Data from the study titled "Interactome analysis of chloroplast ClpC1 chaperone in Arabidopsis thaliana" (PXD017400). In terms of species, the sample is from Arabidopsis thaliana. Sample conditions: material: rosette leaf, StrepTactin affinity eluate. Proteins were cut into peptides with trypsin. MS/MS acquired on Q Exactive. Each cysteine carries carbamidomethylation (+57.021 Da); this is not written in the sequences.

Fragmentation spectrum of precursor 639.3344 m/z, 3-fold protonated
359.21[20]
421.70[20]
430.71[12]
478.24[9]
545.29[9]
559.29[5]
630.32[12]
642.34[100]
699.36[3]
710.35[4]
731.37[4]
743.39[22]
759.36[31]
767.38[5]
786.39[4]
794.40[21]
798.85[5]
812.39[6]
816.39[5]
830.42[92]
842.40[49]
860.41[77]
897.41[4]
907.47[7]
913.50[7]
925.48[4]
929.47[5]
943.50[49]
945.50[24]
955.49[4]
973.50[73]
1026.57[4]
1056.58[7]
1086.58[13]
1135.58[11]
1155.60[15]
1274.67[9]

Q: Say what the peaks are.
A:
421.70 → b8-H2O++
430.71 → b8++
478.24 → b9-H2O++
545.29 → y4
559.29 → b5
630.32 → b6
642.34 → y5
731.37 → a7
743.39 → y6
759.36 → b7
812.39 → y7-H2O
830.42 → y7
842.40 → b8-H2O
860.41 → b8
925.48 → y8-H2O
943.50 → y8
945.50 → a9
955.49 → b9-H2O
973.50 → b9
1056.58 → y9
1086.58 → b10
1155.60 → b11-H2O
1274.67 → b12

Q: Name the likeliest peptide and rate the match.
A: {"IRDSSAETLLSTPWPSR": "99%"}